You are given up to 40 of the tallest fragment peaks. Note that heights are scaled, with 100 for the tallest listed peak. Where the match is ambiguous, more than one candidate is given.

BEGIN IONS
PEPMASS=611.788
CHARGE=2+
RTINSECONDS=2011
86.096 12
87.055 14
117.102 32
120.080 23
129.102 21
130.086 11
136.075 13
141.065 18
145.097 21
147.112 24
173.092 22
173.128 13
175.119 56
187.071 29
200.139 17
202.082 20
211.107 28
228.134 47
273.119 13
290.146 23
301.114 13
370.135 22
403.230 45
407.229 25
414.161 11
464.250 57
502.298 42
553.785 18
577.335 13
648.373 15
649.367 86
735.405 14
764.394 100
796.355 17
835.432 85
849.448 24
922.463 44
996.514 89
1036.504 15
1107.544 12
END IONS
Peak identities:
ion	m/z
y1	175.119
y2	290.146
y3	403.230
y4	502.298
y5	649.367
y6	764.394
y7	835.432
y8	922.463
y9	1036.504
b2	187.071
b3	301.114
b4-H2O	370.135
a3	273.119
internal NS	202.082
imm(L/I)	86.096
imm(N)	87.055
imm(F)	120.080
Peptide matches:
- ADNSADFVIDR: 99%
Modifications: none | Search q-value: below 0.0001 | Precursor neutral mass: 1221.561 Da | Stretches of unproven order: A1-D2
Likely co-fragmented peptide: VQFNSAIGPYK (2+), giving y1 147.112, b2 228.134, y3 407.229, y4 464.250, y5 577.335, y6 648.373, y7 735.405, y8 849.448, y9 996.514

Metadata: organism=Prevotella intermedia ATCC 25611 = DSM 20706. Experimental condition: strain: ATCC 25611; medium: brain-heart infusion and tryptic soy broth with hemin, vitamin K and cysteine; time: 24 h growth. Proteins were cut into peptides with trypsin. The experiment used Orbitrap Fusion Lumos as its mass spectrometer.